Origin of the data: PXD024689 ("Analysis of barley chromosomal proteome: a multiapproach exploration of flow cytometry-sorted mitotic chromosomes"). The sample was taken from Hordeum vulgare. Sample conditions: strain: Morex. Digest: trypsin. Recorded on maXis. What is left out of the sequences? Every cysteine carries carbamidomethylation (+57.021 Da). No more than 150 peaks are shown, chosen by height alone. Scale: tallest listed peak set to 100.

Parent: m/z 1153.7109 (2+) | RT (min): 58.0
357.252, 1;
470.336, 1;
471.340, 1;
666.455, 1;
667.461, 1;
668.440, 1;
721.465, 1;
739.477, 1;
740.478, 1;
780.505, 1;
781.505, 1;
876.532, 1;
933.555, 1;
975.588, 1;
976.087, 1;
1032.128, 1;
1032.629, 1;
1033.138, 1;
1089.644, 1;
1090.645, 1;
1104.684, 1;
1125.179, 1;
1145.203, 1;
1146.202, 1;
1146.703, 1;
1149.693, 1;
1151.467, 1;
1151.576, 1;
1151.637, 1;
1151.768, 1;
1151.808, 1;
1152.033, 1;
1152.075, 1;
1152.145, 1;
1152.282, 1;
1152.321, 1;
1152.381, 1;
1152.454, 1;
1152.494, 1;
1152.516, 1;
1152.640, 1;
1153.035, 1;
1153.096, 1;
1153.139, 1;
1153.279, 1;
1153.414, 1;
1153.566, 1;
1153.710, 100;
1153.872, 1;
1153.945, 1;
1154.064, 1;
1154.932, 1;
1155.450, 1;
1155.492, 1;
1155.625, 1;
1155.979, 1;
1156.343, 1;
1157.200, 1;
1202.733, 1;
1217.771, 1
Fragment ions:
y3 357.252
y4 470.336
y6 666.455
y6 iso1 667.461
b7 668.440
b8-H2O 721.465
b8 739.477
b8 iso1 740.478
y7 780.505
y7 iso1 781.505
b9 876.532
b10 933.555
b20 2+ 975.588
b20 2+ iso1 976.087
b21 2+ 1032.128
b21 2+ iso1 1032.629
b21 2+ iso2 1033.138
b12 1089.644
b12 iso1 1090.645
y10 1104.684
parent-NH3 2+ 1145.203
parent 2+ 1153.710
b13 1202.733
y11 1217.771
Best hit: LLAGVTIAHGGVLPNINPVLLPK
Est. probability: 50%
Alternatives: LLAGVTIAHGGVIPNINPVLLPK - 50%